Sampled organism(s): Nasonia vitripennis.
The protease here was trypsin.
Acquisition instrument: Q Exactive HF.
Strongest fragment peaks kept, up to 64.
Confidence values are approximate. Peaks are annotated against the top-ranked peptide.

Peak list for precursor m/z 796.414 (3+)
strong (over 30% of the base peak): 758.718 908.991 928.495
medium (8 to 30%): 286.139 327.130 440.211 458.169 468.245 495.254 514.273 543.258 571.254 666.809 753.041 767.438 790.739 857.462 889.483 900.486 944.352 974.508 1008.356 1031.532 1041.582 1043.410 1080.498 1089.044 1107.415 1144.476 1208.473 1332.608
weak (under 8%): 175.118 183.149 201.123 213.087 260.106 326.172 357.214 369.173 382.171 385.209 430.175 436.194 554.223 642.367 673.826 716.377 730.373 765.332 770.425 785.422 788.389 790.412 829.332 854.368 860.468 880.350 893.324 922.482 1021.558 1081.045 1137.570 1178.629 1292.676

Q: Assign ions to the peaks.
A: 175.118: y_1 | 514.273: y_4 | 642.367: y_5 | 770.425: y_6 | 857.462: y_7 | 928.495: y_8 | 1041.582: y_9 | 1178.629: y_10 | 1292.676: y_11 | 767.438: y_13 2+ | 860.468: y_15 2+ | 908.991: y_16 2+ | 974.508: y_17 2+ | 1031.532: y_18 2+ | 1089.044: y_19 2+ | 1137.570: y_20 2+ | 758.718: y_20 3+ | 326.172: b_3 | 440.211: b_4 | 571.254: b_5 | 854.368: b_8 | 673.826: b_12 2+ | 730.373: b_13 2+ | 900.486: y_16-NH3 2+ | 554.223: b_5-NH3 | 183.149: a_2 | 543.258: a_5 | 790.412: precursor-H2O 3+ | 790.739: precursor-NH3 3+ | 213.087: PD internal | 327.130: PDN internal | 357.214: DLK internal | 458.169: PDNM internal

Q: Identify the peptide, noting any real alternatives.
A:
1. LPDNMPADLKNHIASQKPQNR, 0.99